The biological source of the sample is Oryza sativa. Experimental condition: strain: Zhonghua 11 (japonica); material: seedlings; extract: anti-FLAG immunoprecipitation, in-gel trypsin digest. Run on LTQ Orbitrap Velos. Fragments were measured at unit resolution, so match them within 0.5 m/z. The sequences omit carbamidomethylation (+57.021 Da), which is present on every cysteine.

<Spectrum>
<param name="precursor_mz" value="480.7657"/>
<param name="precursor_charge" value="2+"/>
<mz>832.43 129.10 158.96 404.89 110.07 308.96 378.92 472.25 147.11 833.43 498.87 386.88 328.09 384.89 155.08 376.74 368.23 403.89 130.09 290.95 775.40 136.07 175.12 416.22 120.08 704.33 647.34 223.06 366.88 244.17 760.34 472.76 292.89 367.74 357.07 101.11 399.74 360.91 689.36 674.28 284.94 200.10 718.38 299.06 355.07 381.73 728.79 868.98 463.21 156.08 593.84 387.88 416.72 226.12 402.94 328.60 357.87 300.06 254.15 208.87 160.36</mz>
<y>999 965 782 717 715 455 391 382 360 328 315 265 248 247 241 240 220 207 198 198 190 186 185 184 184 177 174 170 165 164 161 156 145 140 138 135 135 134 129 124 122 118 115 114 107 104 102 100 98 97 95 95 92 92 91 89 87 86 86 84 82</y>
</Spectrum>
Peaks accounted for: {"832.43": "y7", "129.10": "y1-H2O", "147.11": "y1", "833.43": "y7 isotope", "368.23": "b3-NH3", "403.89": "y3", "704.33": "y6", "244.17": "y2", "357.07": "a3", "416.72": "y7++"}
Best match: QKKTACPK
P(correct): 0.99
Modified residues: only the fixed ones
Calculated monoisotopic mass: 959.5222 Da
Mass error: -5.6 ppm
Bond coverage: 5 of 7
Neutral mass: 959.517 Da
Residues the ladder does not order: K3-A5